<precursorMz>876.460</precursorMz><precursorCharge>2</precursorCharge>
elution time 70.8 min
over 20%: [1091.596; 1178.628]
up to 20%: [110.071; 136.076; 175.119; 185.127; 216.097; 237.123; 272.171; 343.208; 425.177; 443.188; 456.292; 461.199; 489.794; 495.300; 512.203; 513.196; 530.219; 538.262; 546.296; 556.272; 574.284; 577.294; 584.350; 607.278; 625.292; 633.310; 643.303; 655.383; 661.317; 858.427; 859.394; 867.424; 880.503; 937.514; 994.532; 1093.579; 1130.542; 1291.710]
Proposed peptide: TGSSGALSPGGPQAQIAPR, probability 99%
Modifications: none
Theoretical neutral mass: 1750.8962 Da
Matched intensity: 75%
Bond coverage: 11 of 18
Identified fragments: 1091.596 = y11, 1178.628 = y12, 546.296 = y11^2, 443.188 = b6-H2O, 343.208 = y3, 272.171 = y2, 1291.710 = y13, 556.272 = b7-H2O, 175.119 = y1, 661.317 = b8, 643.303 = b8-H2O, 461.199 = b6, 574.284 = b7, 584.350 = y5, 880.503 = y8, 216.097 = internal SGA, 655.383 = y6, 456.292 = y4, 937.514 = y9, 185.127 = internal AL

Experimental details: Source species: Homo sapiens. The sample: material: prostate tissue, formalin-fixed paraffin-embedded; method: Super-SILAC spike-in standard, SAX fractionation, Q Exactive; extract: whole cell protein extract, FASP digest. The spectra were recorded with HCD fragmentation.